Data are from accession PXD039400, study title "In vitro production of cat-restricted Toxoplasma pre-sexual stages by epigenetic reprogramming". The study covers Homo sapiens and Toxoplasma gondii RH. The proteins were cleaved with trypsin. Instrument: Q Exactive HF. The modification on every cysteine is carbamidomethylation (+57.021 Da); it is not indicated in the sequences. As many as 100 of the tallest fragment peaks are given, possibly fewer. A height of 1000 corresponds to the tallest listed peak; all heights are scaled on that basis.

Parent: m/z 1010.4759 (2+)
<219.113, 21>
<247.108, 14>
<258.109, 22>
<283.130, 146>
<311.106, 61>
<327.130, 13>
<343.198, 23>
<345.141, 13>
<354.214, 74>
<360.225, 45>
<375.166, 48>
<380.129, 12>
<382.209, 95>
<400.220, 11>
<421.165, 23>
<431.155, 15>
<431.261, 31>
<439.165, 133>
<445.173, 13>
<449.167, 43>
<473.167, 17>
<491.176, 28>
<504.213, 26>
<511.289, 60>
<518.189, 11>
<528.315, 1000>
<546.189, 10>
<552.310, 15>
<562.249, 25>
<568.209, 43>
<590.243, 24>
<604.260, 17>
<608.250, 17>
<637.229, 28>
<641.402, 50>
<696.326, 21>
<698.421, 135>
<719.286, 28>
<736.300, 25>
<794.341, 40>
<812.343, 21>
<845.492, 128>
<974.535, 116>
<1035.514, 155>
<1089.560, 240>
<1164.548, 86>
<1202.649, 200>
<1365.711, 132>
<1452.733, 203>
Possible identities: {"M(ox)YQESYLDEFGIPANVK": 0.99}
Modifications: oxidation on M1
Monoisotopic mass: 2018.9295 Da
Share of listed intensity explained: 77%
Cleavages seen: 13 of 16
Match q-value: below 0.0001
Observed mass: 2018.937 Da
Ion assignments: 360.225: y3+ +NVK, 431.261: y4+ +A, 528.315: y5+ +P, 641.402: y6+ +I, 698.421: y7+ +G, 845.492: y8+ +F, 974.535: y9+ +E, 1089.560: y10+ +D, 1202.649: y11+ +L, 1365.711: y12+ +Y, 1452.733: y13+ +S, 311.106: b2+ +M(ox)Y, 439.165: b3+ +Q, 568.209: b4+ +E, 343.198: y3-NH3+, 511.289: y5-NH3+, 247.108: b2-CH4SO+, 375.166: b3-CH4SO+, 504.213: b4-CH4SO+, 637.229: b5-H2O+, 258.109: internal QE, 327.130: internal QES-H2O, 345.141: internal QES, 382.209: internal PANV, 449.167: internal DEFG